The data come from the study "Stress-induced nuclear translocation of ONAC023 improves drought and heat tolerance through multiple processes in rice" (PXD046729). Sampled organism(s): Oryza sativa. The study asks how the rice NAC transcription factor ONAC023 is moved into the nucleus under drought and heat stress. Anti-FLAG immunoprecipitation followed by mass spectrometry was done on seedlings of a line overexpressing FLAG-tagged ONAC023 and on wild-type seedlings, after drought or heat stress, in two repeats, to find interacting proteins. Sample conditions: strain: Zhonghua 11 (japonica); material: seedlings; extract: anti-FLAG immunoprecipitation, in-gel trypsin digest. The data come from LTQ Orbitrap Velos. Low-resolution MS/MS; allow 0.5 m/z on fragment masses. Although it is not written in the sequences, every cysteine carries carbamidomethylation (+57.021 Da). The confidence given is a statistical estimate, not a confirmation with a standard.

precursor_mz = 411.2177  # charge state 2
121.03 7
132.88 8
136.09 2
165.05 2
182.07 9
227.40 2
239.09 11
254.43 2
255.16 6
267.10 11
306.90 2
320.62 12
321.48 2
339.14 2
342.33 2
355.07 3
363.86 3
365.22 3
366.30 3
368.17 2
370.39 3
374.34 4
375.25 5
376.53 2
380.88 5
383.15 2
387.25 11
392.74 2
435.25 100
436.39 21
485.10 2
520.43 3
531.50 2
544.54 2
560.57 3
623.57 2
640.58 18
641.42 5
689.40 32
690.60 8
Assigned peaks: 239.09 b2 | 320.62 y6++ | 370.39 y3-NH3 | 387.25 y3 | 435.25 b4 | 640.58 y6 | 641.42 y6 13C
Proposed sequence: T(+79.97)GVPVLR
Confidence in the match: 0.75
Measured neutral mass: 820.421 Da